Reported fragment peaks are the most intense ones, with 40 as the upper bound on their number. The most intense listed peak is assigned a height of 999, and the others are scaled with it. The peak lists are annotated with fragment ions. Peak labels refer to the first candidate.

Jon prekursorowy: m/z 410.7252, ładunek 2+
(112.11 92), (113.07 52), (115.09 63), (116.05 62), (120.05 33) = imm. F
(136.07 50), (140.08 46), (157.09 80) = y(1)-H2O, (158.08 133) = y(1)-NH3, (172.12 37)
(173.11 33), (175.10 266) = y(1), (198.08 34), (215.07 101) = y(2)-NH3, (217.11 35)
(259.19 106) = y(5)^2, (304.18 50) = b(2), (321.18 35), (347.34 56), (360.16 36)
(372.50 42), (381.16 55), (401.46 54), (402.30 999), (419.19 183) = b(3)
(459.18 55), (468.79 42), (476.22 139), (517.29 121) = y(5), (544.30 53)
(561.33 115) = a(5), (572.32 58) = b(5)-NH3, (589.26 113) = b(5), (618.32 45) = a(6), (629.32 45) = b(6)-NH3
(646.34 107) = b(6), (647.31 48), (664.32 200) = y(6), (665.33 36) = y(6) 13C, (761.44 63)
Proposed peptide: RFDVAGR
Assignment confidence: 0.99
Next best: nothing close
Precursor mass error: +0.9 ppm; Bonds covered: 5 of 6; Measured neutral mass: 819.436 Da; Order not fixed by the main ion series: V4-A5

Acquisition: The study's record names Rhizobium sp. Leaf68 and Sphingomonas sp. Leaf257. Enzyme used for proteolysis: trypsin. Mass spectrometer: Orbitrap Fusion. Fragmentation method: HCD. Expect fragment mass errors of up to 0.5 m/z.